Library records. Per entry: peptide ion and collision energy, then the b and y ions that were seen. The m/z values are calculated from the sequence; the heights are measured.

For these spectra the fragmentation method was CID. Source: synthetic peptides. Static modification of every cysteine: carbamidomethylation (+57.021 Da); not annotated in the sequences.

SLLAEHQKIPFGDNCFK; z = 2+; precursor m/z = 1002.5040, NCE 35
454.212	2	y3
568.255	11	y4
613.305	1	y10 2+
651.346	6	b6
677.335	1	y11 2+
683.282	2	y5
740.303	4	y6
745.864	4	y12 2+
779.405	14	b7
810.385	4	y13 2+
845.904	5	y14 2+
855.917	6	b15 2+
887.372	2	y7
902.446	4	y15 2+
907.500	14	b8
929.451	9	b16 2+
958.988	3	y16 2+
984.424	100	y8
1020.584	16	b9
1097.508	13	y9
1225.603	9	y10
1264.705	4	b11
1321.726	1	b12
1353.662	3	y11
1436.753	9	b13
1490.721	5	y12
1550.796	1	b14
1690.801	1	y14
1710.827	1	b15

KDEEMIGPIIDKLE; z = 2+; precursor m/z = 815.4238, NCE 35
244.129	6	b2
261.145	4	y2
373.172	3	b3
389.239	16	y3
502.214	5	b4
504.266	15	y4
617.350	14	y5
629.342	2	y11 2+
633.255	13	b5
685.355	12	b12 2+
693.863	2	y12 2+
730.435	3	y6
741.897	100	b13 2+
746.339	63	b6
751.376	9	y13 2+
803.360	14	b7
827.487	11	y7
884.509	64	y8
900.413	2	b8
997.593	21	y9
1013.497	34	b9
1126.581	49	b10
1128.633	17	y10
1241.608	37	b11
1257.676	7	y11
1369.703	13	b12
1386.719	11	y12
1501.745	14	y13

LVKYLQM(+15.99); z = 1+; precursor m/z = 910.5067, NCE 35
294.112	4	y2
341.255	5	b3
407.196	7	y3
504.318	35	b4
570.259	34	y4
617.402	70	b5
698.354	56	y5
745.461	100	b6
797.423	9	y6

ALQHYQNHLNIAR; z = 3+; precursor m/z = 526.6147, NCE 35
175.119	2	y1
185.128	5	b2
246.156	2	y2
313.187	3	b3
359.240	4	y3
362.217	7	y6 2+
419.238	6	y7 2+
450.246	7	b4
473.283	46	y4
483.267	33	y8 2+
496.738	24	b8 2+
553.281	16	b9 2+
564.799	45	y9 2+
586.367	31	y5
610.302	8	b10 2+
613.309	6	b5
633.329	100	y10 2+
666.844	4	b11 2+
697.358	28	y11 2+
702.363	8	b12 2+
723.426	4	y6
741.368	3	b6
837.469	3	y7
855.411	5	b7
965.528	3	y8
992.470	3	b8
1128.591	1	y9

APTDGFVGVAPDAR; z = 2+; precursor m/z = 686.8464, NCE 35
246.156	60	y2
270.145	2	b3
343.185	3	y7 2+
361.183	2	y3
385.172	14	b4
392.719	2	y8 2+
442.193	6	b5
458.236	55	y4
466.253	3	y9 2+
494.764	2	y10 2+
529.273	100	y5
552.278	2	y11 2+
589.262	27	b6
602.801	5	y12 2+
628.341	25	y6
651.328	31	y13 2+
745.352	8	b8
784.431	73	y8
844.420	45	b9
915.457	34	b10
931.500	14	y9
988.521	22	y10
1103.548	9	y11
1127.537	43	b12
1198.574	2	b13
1204.596	10	y12

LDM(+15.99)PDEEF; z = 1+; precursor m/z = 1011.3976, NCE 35
376.154	4	b3
473.206	2	b4
539.198	2	y4
588.233	11	b5
636.251	91	y5
717.276	34	b6
783.287	26	y6
846.319	100	b7

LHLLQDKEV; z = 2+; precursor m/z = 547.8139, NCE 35
247.129	4	y2
251.150	65	b2
360.706	2	b6 2+
364.234	42	b3
375.224	10	y3
424.753	4	b7 2+
477.318	12	b4
489.274	100	b8 2+
490.251	36	y4
491.272	38	y8 2+
605.377	12	b5
618.309	10	y5
720.404	15	b6
731.393	32	y6
844.477	71	y7
848.499	25	b7
977.541	4	b8